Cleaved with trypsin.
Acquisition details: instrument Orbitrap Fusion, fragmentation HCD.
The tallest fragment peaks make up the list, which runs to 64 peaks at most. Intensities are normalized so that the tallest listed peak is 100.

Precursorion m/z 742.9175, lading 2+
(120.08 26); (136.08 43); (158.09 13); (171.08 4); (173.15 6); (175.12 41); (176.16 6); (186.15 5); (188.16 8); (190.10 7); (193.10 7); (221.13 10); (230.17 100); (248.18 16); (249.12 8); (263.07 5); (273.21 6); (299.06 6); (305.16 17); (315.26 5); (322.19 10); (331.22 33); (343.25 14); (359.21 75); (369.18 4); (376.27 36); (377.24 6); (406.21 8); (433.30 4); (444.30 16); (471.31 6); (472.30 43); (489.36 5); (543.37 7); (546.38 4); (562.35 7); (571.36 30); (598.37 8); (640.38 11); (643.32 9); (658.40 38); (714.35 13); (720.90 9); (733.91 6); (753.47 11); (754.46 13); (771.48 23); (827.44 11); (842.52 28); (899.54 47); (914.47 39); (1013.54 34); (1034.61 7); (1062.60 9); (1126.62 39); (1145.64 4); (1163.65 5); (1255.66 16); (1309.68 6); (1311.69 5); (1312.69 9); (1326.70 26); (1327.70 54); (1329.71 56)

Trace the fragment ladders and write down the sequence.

At charge 2+, a precursor m/z of 742.9175 gives a neutral mass of 1483.820 Da.

From the C-terminus, the y series, with water plus one proton (19.018) as its origin:
y1 175.12: +156.10 = R
y2 322.19: +147.07 = F
y ion 643.32: +321.13 = a gap, not read here
y ion 714.35: +71.03 = A
y ion 827.44: +113.09 = L/I
y ion 914.47: +87.03 = S
y ion 1013.54: +99.07 = V
y ion 1126.62: +113.08 = L/I
From the last y ion to the whole peptide (MH+): 358.21 = E with the terminal +229.16

b-ion ladder, read starting at the N-terminus, from a single proton (1.007):
b1 359.21: +358.20 = E with the terminal +229.16
b2 472.30: +113.09 = L/I
b3 571.36: +99.06 = V
b4 658.40: +87.04 = S
b5 771.48: +113.08 = L/I
b6 842.52: +71.04 = A
b7 899.54: +57.02 = G
b8 1062.60: +163.06 = Y
b9 1163.65: +101.05 = T
Gap between the last b ion and the whole peptide (MH+, less water): 303.17 = perhaps F + R (order unknown)

[+229.1629]-EIVSLAGYTFR matches; calculated mass 1483.824 Da. Telling L from I takes more than these masses.

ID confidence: confident, 99%
Fragment annotation: whole tag (230.17) | b1 (359.21) | b7 (899.54) | b2 (472.30) | Y immonium (136.08) | y1 (175.12) | y8 (914.47) | y10 (1126.62) | b4 (658.40) | y9 (1013.54) | a1 (331.22) | b3 (571.36) | b6 (842.52) | F immonium (120.08) | b5 (771.48) | y2-NH3 (305.16) | a2 (444.30) | y6 (714.35) | y1-NH3 (158.09) | b5-H2O (753.47) | y7 (827.44) | b4-H2O (640.38) | internal TF-CO (221.13) | y2 (322.19) | b8 (1062.60) | y5 (643.32) | y3-NH3 (406.21) | internal TF (249.12) | a8 (1034.61) | a3 (543.37) | prec-H2O^2 (733.91) | b9 (1163.65) | b9-H2O (1145.64)